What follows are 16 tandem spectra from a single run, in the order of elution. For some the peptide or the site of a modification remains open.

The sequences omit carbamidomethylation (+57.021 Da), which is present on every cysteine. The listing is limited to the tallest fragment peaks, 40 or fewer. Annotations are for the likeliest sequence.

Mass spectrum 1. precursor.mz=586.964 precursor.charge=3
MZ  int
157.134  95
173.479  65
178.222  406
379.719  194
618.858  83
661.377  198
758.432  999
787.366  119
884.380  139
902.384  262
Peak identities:
mz,ion
661.377,y4
758.432,y5
379.719,y5(2+)
902.384,b9
884.380,b9-18
Best candidate: TPTQTN[Deamidated]GSNVPFK[GG]PR
ID confidence: 0.45
Runners-up: TPTQTNGSN[Deamidated]VPFK[GG]PR 0.15

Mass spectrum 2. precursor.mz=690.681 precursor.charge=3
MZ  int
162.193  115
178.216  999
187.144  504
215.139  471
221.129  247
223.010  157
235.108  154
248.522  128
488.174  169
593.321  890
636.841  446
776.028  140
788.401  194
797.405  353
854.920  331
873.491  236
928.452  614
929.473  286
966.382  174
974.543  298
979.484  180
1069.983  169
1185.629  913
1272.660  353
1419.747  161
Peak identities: none made
Best candidate: unidentified

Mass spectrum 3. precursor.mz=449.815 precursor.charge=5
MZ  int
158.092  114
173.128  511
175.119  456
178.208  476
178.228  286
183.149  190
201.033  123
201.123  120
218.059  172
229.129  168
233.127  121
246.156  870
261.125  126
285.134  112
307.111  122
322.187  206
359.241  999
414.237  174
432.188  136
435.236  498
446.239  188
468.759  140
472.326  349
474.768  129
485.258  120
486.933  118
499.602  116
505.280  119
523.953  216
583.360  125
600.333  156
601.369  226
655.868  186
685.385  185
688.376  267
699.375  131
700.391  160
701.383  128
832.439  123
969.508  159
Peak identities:
mz,ion
175.119,y1
435.236,y3
685.385,y5
229.129,y5(3+)
832.439,y6
969.508,y7
485.258,y7(2+)
655.868,y9(2+)
699.375,y10(2+)
218.059,b2
158.092,y1-17
Best candidate: GCPLN[Deamidated]GSCSK[GG]VHFHLPYR as its M+1 isotope
ID confidence: 0.90
Intensity explained: 25% | Bond coverage: 8 of 17 | Order not fixed by the main ion series: G1-C2, P3-C8, K10-V11, H14-L15, P16-Y17

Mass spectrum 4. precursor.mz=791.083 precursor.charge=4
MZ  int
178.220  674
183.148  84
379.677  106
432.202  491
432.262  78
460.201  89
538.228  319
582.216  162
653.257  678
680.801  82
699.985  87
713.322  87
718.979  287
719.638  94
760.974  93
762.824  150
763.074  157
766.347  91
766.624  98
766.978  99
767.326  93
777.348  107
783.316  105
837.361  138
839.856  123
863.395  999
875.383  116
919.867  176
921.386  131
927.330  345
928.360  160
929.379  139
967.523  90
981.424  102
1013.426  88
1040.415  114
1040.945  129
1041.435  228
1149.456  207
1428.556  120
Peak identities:
mz,ion
538.228,y5
653.257,y6
766.347,y7
863.395,y8
432.202,y8(2+)
582.216,b5
927.330,b8
1040.415,b9
1428.556,b12
783.316,b13(2+)
839.856,b14(2+)
919.867,b15(2+)
1040.945,b16(2+)
1149.456,b18(2+)
460.201,CK[GG]G internal
Best candidate: VDDHDSEEICLDHLCK[GG]GCPLN[Deamidated]GSCSK as its M+1 isotope
ID confidence: 0.90
Intensity explained: 54% | Bond coverage: 12 of 25 | Order not fixed by the main ion series: V1-D5, S6-E8, C10-D12, G17-C18, G22-K26

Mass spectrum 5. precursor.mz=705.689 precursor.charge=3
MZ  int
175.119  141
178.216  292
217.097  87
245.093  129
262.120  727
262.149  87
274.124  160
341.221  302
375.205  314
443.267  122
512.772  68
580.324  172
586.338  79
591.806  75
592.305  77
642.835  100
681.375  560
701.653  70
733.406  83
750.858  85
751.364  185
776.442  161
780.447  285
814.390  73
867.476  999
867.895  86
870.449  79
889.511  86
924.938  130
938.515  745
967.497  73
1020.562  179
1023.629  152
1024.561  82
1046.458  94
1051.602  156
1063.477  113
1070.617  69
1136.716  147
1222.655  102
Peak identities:
mz,ion
175.119,y1
580.324,y3
681.375,y4
780.447,y5
867.476,y6
938.515,y7
1051.602,y8
1222.655,y10
870.449,y15(2+)
262.120,b2
375.205,b3
1063.477,b10
245.093,b2-17
1046.458,b10-17
341.221,NLI internal
Best candidate: FNLIDDSSGNLASVTYK[GG]R as its M+1 isotope
ID confidence: 0.99
Intensity explained: 64% | Bond coverage: 10 of 17 | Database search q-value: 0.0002 | Order not fixed by the main ion series: F1-N2, I4-S8, G9-N10, Y16-K17

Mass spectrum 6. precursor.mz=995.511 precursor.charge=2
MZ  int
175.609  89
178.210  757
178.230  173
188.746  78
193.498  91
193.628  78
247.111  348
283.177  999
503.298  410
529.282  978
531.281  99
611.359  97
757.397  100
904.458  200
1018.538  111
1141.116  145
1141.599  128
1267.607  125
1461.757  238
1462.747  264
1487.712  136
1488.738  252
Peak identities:
mz,ion
247.111,y2
529.282,y5
1487.712,y15
503.298,b3
904.458,b8
1461.757,b13
283.177,PGK internal
Best candidate: FLK[GG]SGDAAIVDMVPGKPM
ID confidence: 0.60

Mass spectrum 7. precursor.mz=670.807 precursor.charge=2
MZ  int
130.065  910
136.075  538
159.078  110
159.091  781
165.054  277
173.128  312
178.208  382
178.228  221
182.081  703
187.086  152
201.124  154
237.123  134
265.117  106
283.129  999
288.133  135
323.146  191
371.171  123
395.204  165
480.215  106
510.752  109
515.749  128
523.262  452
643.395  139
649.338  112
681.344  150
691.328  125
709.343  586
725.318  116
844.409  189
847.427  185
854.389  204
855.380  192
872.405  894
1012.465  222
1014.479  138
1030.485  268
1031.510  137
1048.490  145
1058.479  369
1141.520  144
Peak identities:
mz,ion
182.081,y1
283.129,y2
201.124,b2
395.204,b4
523.262,b5
709.343,b6
872.405,b7
1058.479,b8
265.117,y2-18
691.328,b6-18
854.389,b7-18
855.380,b7-17
1141.520,b9-18
173.128,a2
681.344,a6
844.409,a7
1030.485,a8
288.133,WT internal
323.146,GHQ internal
136.075,Y immonium
159.091,W immonium
Best candidate: SIGHQWYWTY
ID confidence: 0.99
Intensity explained: 67% | Bond coverage: 7 of 9 | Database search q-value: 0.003 | Order not fixed by the main ion series: S1-I2, G3-H4

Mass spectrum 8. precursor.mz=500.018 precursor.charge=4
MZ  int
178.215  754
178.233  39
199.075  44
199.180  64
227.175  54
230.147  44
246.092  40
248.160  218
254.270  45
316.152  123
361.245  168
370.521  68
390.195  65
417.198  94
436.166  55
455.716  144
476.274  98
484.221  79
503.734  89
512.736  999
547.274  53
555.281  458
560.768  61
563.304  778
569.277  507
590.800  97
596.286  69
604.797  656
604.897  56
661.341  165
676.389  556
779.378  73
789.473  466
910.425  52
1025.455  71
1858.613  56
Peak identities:
mz,ion
248.160,y2
361.245,y3
476.274,y4
563.304,y5
676.389,y6
789.473,y7
779.378,b7
390.195,b7(2+)
910.425,b8
455.716,b8(2+)
512.736,b9(2+)
569.277,b10(2+)
604.797,b11(2+)
661.341,b12(2+)
230.147,y2-18
503.734,b9-18(2+)
560.768,b10-17(2+)
596.286,b11-17(2+)
199.180,LL-28 internal
227.175,LL internal
246.092,MN internal
316.152,LSD internal
417.198,SDLT internal
Best candidate: K[GG]N[Deamidated]GGLGHMNIALLSDLTK
ID confidence: 0.90
Intensity explained: 75% | Bond coverage: 10 of 17 | Order not fixed by the main ion series: K1-H7, T17-K18

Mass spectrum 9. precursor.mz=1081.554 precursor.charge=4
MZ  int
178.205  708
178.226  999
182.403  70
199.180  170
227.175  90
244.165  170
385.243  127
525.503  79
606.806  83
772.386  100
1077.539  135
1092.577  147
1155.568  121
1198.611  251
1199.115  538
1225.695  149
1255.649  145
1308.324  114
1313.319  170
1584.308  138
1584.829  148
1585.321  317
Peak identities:
mz,ion
244.165,y2
1092.577,y19(2+)
1198.611,y21(2+)
1584.308,y27(2+)
1313.319,y33(3+)
227.175,b2
385.243,b4
1155.568,b10
199.180,a2
1199.115,y21(2+) isotope
Best candidate: LLGTPTEEQWPSMTK[GG]LPDYKPYPM[Oxidation]YPATTSLVNVVPK as its M+1 isotope
ID confidence: 0.55

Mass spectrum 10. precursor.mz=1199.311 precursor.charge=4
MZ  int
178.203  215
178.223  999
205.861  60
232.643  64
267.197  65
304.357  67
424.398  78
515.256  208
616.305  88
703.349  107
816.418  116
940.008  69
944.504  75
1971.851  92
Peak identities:
mz,ion
515.256,y4
616.305,y5
703.349,y6
816.418,y7
Best candidate: EWGNK[GG]PSDCVPYKDEELYDLPAPCTPLSLSCLQLSTPENR as its M+1 isotope
ID confidence: 0.35
Runners-up: EWGNKPSDCVPYK[GG]DEELYDLPAPCTPLSLSCLQLSTPENR as its M+1 isotope 0.25
Too few site-determining ions to place the modification firmly.

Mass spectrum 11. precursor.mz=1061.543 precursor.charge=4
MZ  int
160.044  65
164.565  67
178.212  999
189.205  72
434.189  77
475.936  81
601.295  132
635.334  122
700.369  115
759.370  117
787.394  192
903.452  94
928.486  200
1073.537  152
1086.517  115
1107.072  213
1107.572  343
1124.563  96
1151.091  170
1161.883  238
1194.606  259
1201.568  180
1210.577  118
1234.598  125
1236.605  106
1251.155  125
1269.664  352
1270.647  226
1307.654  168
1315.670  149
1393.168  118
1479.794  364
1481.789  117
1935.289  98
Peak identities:
mz,ion
1269.664,y11
635.334,y11(2+)
1479.794,y13
1107.072,y19(2+)
1307.654,y23(2+)
700.369,b6
787.394,b7
1073.537,b10
1201.568,b11
601.295,b11(2+)
928.486,b17(2+)
1107.572,y19(2+) isotope
Best candidate: RLETEASTGQQLNSLNLSSPFDLNFPLPGEK[GG]GPACLVK as its M+1 isotope
ID confidence: 0.55

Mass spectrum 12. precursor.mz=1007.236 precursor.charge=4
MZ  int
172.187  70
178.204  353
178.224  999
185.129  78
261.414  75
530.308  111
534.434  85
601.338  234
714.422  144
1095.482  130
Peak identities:
mz,ion
530.308,y4
601.338,y5
714.422,y6
185.129,b2
Best candidate: ALELDGQSVK[GG]AHFFLGQCQLEMESYDEAIANLQR as its M+1 isotope
ID confidence: 0.60

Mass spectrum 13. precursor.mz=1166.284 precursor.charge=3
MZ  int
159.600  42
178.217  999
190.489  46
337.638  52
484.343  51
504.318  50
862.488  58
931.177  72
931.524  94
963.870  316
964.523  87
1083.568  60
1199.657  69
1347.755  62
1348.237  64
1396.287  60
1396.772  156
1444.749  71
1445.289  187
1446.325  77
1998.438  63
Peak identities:
mz,ion
504.318,y4
931.524,y7
1199.657,y21(2+)
1348.237,y24(2+)
1396.772,y25(2+)
1445.289,y26(2+)
Best candidate: FTFPDPPPLSPPVLGLHGVTFGYQ[Deamidated]GQK[GG]PLFK
ID confidence: 0.45
Runners-up: FTFPDPPPLSPPVLGLHGVTFGYQGQ[Deamidated]K[GG]PLFK 0.15

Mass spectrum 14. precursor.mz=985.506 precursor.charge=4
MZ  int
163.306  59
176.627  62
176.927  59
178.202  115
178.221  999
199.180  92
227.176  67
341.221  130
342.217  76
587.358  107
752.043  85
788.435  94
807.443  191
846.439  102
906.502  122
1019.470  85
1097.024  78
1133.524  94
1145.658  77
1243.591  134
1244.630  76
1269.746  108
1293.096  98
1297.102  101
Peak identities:
mz,ion
587.358,y5
807.443,y7
906.502,y8
227.176,b2
341.221,b3
199.180,a2
Best candidate: ILNVPQELYEK[GG]GYVKDVDDGLQAAEEVGYPVMIK as its M+2 isotope
ID confidence: 0.30
Runners-up: ILNVPQELYEKGYVK[GG]DVDDGLQAAEEVGYPVMIK as its M+2 isotope 0.30
Too few site-determining ions to place the modification firmly.

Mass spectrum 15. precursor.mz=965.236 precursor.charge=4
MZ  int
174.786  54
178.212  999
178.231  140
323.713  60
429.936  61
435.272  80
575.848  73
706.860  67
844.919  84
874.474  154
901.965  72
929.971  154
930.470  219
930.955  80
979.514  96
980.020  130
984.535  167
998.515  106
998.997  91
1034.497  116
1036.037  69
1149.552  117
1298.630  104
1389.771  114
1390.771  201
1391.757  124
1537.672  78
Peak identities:
mz,ion
435.272,y3
874.474,y7
1034.497,y8
1149.552,y9
998.515,b18(2+)
Best candidate: TQGQQVSSLK[GG]DLPTSPVDLVINCLDCPENVFLR as its M+1 isotope
ID confidence: 0.55

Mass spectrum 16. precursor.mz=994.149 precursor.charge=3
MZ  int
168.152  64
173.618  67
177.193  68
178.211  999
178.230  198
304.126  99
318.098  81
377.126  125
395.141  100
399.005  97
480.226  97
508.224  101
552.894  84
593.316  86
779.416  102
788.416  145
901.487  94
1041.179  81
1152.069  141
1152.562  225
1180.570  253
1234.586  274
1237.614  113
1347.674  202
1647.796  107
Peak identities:
mz,ion
788.416,y6
901.487,y7
1234.586,y10
1347.674,y11
1647.796,y14
1152.069,y20(2+)
1180.570,y21(2+)
395.141,b3
508.224,b4
377.126,b3-18
480.226,a4
1152.562,y20(2+) isotope
Best candidate: FSCIIGPN[Deamidated]GSGK[GG]SNVIDSMLFVFGYR
ID confidence: 0.85
Runners-up: FSCIIGPNGSGK[GG]SN[Deamidated]VIDSMLFVFGYR 0.05
Intensity explained: 47% | Bond coverage: 9 of 25 | Order not fixed by the main ion series: F1-C3, P7-K12, S13-V15, D17-M19, F21-R26

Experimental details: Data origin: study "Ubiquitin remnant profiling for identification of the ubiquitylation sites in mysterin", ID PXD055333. The sample derives from Homo sapiens. Conditions of this sample: strain: HEK293T; material: cells; genotype: mysterin RING finger mutant (H4014N) overexpression; extract: K-ε-GG ubiquitin remnant peptide enrichment. Cleaved with trypsin. Which instrument and fragmentation? Orbitrap Fusion Lumos and HCD.